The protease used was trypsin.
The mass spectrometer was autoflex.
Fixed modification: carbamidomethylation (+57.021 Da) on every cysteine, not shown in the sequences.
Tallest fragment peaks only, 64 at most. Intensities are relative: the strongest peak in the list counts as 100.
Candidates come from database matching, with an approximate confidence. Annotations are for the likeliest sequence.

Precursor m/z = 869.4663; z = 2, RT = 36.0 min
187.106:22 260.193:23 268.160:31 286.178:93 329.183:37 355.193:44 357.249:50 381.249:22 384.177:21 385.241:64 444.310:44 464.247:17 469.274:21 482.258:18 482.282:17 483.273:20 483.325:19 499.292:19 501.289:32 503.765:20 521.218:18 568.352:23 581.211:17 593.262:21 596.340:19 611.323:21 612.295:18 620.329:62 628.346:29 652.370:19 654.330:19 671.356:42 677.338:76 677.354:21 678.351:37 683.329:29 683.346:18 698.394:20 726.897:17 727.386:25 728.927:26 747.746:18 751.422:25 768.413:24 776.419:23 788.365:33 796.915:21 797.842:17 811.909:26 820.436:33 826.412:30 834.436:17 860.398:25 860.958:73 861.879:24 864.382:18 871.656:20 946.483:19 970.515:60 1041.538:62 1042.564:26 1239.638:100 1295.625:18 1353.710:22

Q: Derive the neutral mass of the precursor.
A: Taking the proton mass 1.00728 off the m/z and then multiplying by 2 gives 1736.918 Da.

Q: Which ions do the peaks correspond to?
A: 260.193 = y2 +LK, 444.310 = y4 +AL, 970.515 = y8, 1041.538 = y9 +A, 1239.638 = y11 +PT, 620.329 = y11 2+, 1353.710 = y12 +N, 677.354 = y12 2+, 726.897 = y13 2+ +V, 776.419 = y14 2+ +V, 187.106 = b2 +VS, 286.178 = b3 +V, 385.241 = b4 +V, 499.292 = b5 +N, 596.340 = b6 +P, 768.413 = b8 +TA, 683.329 = b13 2+, 611.323 = y11-H2O 2+, 482.258 = b5-NH3, 357.249 = a4, 860.958 = p-NH3 2+

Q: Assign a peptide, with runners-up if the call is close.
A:
- VSVVNPTAQCTHALLK - 0.99

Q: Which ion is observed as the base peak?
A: m/z 1239.638: y11, the last 11 residues (PTAQCTHALLK), charge 1+.